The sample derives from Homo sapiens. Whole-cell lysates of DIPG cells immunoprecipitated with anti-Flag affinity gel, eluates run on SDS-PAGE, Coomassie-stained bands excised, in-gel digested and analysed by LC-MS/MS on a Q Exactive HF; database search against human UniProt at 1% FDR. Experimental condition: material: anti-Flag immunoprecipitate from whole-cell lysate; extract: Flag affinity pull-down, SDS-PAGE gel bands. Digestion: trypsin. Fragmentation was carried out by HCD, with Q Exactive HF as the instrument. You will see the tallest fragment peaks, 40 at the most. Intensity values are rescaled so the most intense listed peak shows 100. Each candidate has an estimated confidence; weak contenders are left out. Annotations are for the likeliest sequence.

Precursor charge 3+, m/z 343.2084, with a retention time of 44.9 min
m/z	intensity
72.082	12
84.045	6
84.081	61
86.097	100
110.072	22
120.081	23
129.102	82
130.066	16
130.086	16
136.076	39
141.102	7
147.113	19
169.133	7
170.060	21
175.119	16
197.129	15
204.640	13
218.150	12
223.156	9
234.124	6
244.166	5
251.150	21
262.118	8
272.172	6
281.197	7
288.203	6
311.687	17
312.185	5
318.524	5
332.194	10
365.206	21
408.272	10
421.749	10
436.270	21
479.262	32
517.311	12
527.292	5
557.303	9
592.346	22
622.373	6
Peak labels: 84.081: immonium K-NH3 | 86.097: immonium L/I | 110.072: immonium H | 120.081: immonium F | 129.102: y1-H2O | 130.086: y1-NH3 | 141.102: b3-H2O²⁺ | 147.113: y1 | 218.150: y2 | 223.156: internal LH-CO | 234.124: internal FN-CO | 251.150: internal LH | 262.118: internal FN | 281.197: b3-H2O | 332.194: y3 | 365.206: y6²⁺ | 408.272: a4 | 421.749: y7²⁺ | 436.270: b4 | 479.262: y4 | 592.346: y5
Best candidate: GKLHIFNAK
Reliability: confident, 99%
Modifications: none | Molecular formula: C48H78N14O11 | Precursor mass error: +5.8 ppm | Cleavages seen: 7 of 8 | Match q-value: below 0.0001 | Protein: PHD finger protein 6 (PHF6, Q8IWS0) | Protein positions: 226-234 | Taxon: Homo sapiens | Precursor neutral mass: 1026.603 Da | Order not shown by the fragments: G1-K2